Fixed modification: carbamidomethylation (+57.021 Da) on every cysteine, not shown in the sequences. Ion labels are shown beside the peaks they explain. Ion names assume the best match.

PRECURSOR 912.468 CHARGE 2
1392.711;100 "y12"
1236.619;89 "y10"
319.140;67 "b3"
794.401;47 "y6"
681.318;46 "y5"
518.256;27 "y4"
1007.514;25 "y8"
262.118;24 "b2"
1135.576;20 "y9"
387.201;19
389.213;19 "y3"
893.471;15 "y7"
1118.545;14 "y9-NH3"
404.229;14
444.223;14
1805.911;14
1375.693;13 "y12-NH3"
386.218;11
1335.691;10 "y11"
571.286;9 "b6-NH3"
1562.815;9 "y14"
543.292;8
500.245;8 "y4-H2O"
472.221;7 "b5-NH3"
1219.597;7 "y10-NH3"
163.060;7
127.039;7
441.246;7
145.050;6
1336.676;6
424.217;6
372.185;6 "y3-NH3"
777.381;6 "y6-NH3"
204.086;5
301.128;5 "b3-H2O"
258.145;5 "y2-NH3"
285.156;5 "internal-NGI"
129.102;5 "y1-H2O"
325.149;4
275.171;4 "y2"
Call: FNGIGVTQNVLYENQK - almost certain
Molecular formula: C81H126N22O26; Calculated mass: 1822.9214 Da; Intensity explained: 82%; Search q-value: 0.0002; Neutral mass: 1822.921 Da

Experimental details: Protein cleavage by trypsin. Measurements were performed with Q Exactive Plus as the instrument.